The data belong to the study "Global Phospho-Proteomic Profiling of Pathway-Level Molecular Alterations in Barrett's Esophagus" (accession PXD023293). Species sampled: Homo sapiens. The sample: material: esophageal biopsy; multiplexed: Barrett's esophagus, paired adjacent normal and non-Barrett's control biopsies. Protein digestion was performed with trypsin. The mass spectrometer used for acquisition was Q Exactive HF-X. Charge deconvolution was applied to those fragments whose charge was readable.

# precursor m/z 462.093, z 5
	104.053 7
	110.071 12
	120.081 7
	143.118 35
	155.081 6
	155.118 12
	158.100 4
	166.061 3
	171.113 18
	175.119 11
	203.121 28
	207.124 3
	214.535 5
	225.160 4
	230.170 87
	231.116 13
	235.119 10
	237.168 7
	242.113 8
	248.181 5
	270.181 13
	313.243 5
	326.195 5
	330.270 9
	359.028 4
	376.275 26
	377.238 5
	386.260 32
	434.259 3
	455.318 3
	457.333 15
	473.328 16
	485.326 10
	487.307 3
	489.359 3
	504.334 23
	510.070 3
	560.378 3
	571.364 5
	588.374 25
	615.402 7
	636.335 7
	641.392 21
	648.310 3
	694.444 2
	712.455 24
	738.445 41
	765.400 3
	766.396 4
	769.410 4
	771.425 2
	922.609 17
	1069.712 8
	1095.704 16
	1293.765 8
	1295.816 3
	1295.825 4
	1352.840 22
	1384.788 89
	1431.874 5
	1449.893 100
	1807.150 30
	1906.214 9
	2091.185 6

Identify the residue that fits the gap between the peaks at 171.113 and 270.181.
gap=99.068; residue=valine (V); residue mass=99.068

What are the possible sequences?
GLVMVK[TMT6plex]PGSIK[TMT6plex]PHQK[TMT6plex] - near certain

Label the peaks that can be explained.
[(376.28, "y1"), (504.33, "y2"), (641.39, "y3"), (738.45, "y4"), (1095.70, "y5"), (1295.82, "y7"), (1352.84, "y8"), (1449.89, "y9"), (1807.15, "y10"), (1906.21, "y11"), (171.11, "b2"), (270.18, "b3"), (487.31, "y2-NH3"), (1431.87, "y9-H2O"), (143.12, "a2"), (155.08, "int(PG)"), (203.12, "int(VM-CO)"), (207.12, "int(PH-CO)"), (231.12, "int(VM)"), (235.12, "int(PH)"), (242.11, "int(PGS)"), (455.32, "int(K[TMT6plex]P)"), (457.33, "int(VK[TMT6plex])"), (588.37, "int(MVK[TMT6plex])"), (615.40, "int(GSIK[TMT6plex])"), (712.46, "int(PGSIK[TMT6plex])"), (104.05, "imm M"), (110.07, "imm H"), (230.17, "intact tag")]

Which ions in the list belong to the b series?
b2 and b3.

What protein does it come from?
Elongation factor Tu, mitochondrial (TUFM, P49411), residues 340 to 354.